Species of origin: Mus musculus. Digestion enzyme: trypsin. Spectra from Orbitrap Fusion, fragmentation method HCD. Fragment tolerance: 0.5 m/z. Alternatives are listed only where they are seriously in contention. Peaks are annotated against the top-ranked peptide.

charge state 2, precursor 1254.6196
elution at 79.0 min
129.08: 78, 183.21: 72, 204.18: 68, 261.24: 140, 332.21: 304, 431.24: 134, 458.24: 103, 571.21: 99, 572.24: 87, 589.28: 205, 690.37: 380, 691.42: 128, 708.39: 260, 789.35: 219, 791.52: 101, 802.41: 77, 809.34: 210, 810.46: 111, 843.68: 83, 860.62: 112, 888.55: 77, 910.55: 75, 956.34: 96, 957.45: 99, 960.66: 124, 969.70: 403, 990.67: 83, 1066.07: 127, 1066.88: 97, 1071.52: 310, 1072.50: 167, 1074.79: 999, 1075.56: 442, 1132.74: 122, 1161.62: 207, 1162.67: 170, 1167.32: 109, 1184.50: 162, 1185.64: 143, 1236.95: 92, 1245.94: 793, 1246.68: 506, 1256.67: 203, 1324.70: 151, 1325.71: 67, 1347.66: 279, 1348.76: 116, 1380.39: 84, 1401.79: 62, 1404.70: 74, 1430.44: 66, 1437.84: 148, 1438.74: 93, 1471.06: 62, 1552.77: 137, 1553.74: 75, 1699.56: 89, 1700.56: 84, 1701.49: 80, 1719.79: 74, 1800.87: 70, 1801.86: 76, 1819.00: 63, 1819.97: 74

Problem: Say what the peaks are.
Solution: y20++ (1074.79), precursor-H2O++ (1245.94), y18++ (969.70), y7 (690.37), b10 (1071.52), y3 (332.21), b12 (1347.66), b7 (708.39), y8 (789.35), b8 (809.34), y12 (1161.62), y6 (589.28), y12 isotope (1162.67), b10 isotope (1072.50), b11 (1184.50), y13 (1324.70), y14 (1437.84), b11 isotope (1185.64), y2 (261.24), y15 (1552.77), y4 (431.24), y7 isotope (691.42), b18++ or y18-H2O++ (960.66), b12 isotope (1348.76), b16++ (860.62), b8 isotope (810.46), b5 (458.24), b8-H2O (791.52), b6 (571.21), b9 (956.34), y14 isotope (1438.74), y1-H2O (129.08), y9 (888.55), y15 isotope (1553.74), b17 isotope (1819.97), b16 (1719.79), b13 (1404.70), y13 isotope (1325.71), b17 (1819.00)

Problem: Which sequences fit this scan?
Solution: SASDPIHTFDLYGSEVVTGTVANK (0.99)

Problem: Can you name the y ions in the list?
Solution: y2, y3, y4, y6, y7, y8, y9, y12, y13, y14, y15, y18 and y20.